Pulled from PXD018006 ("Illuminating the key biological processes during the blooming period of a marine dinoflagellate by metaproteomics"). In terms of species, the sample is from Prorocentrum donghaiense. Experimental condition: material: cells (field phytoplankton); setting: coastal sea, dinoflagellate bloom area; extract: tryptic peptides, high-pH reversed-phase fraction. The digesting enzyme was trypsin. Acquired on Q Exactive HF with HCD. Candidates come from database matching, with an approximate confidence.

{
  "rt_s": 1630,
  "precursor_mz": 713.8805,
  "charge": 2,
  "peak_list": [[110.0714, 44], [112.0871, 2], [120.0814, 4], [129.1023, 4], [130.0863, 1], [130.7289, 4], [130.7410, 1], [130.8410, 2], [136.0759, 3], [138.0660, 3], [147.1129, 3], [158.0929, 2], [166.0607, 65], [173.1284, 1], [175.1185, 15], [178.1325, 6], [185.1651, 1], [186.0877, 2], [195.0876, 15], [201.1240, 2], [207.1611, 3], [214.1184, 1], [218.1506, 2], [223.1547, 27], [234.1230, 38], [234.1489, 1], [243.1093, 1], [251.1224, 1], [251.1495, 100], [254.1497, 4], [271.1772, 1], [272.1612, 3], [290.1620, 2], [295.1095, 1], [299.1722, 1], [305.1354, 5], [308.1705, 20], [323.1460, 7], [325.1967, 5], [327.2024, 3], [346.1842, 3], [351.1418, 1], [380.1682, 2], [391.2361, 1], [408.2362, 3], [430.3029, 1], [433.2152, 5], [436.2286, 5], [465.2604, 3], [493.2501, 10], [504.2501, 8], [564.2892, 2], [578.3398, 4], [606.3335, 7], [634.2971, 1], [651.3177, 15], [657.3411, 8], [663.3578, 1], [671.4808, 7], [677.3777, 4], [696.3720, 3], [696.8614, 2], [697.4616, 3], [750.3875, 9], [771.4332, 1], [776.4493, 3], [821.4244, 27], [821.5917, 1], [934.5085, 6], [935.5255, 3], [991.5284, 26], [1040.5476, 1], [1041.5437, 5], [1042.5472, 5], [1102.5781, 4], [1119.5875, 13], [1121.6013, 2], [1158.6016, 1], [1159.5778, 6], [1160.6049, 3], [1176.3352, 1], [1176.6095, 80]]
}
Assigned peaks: {"175.1185": "y(1)", "346.1842": "y(3)", "433.2152": "y(4)", "504.2501": "y(5)", "651.3177": "y(6)", "750.3875": "y(7)", "821.4244": "y(8)", "934.5085": "y(9)", "991.5284": "y(10)", "1119.5875": "y(11)", "1176.6095": "y(12)", "657.3411": "y(13)++", "251.1495": "b(2)", "308.1705": "b(3)", "436.2286": "b(4)", "493.2501": "b(5)", "606.3335": "b(6)", "677.3777": "b(7)", "158.0929": "y(1)-NH3", "634.2971": "y(6)-NH3", "1158.6016": "y(12)-H2O", "1159.5778": "y(12)-NH3", "290.1620": "b(3)-H2O", "223.1547": "a(2)", "408.2362": "a(4)", "578.3398": "a(6)", "186.0877": "int GQ", "195.0876": "int HG", "243.1093": "int GQG", "299.1722": "int QGI", "323.1460": "int HGQ", "380.1682": "int HGQG", "110.0714": "immonium H", "112.0871": "immonium R-NH3", "120.0814": "immonium F"}
Suggested sequence: IHGQGIAVFASGNR (high, 99%)
Theoretical neutral mass: 1425.7477 Da
Matched intensity: 69%
Bonds covered: 12 of 13
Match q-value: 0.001
Protein match: MORN repeat-containing protein 5 (PCOR1329_LOCUS22706, A0ABN9RQ63)
Protein positions: 63-76
Observed mass: 1425.746 Da
Stretches of unproven order: G12-N13